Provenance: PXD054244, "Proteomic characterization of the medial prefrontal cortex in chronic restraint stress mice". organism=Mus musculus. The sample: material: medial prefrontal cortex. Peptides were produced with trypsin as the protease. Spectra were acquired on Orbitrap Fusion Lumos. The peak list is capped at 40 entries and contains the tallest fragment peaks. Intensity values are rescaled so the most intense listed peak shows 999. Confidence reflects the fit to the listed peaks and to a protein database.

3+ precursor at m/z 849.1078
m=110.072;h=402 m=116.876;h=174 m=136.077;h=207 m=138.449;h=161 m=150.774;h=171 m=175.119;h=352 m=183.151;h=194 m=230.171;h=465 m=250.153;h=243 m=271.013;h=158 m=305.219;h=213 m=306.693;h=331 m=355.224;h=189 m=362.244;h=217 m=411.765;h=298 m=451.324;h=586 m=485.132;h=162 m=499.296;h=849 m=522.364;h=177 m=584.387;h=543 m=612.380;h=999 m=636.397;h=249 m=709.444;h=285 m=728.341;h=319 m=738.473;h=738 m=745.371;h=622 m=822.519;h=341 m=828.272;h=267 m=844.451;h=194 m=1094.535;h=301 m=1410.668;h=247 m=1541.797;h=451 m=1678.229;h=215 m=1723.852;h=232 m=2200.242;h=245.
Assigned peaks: 110.07 (imm H), 136.08 (imm Y), 175.12 (y1), 250.15 (b2++), 306.69 (b3++), 355.22 (b4++), 411.77 (b5++), 499.30 (b2), 584.39 (a3), 612.38 (b3), 709.44 (b4), 728.34 (y6-NH3), 745.37 (y6), 822.52 (b5), 844.45 (y7), 1094.54 (y9), 1410.67 (y13)
Candidate: (+304.21)-GHLPLPSESGATSYVPAC(+57.02)LER 0.90
Modified residues: a TMTpro tag on the N-terminus and carbamidomethylation on C18
Chemical formula: C105[13C]7H178N28[15N]2O35S
Matched intensity: 57%
Source protein: 5-hydroxytryptamine receptor 1A (Htr1a, Q64264)
Protein positions: 303-323
Precursor neutral mass: 2544.302 Da
Residues the ladder does not order: G1-H2, P6-E8, S9-T12, S13-Y14, P16-E20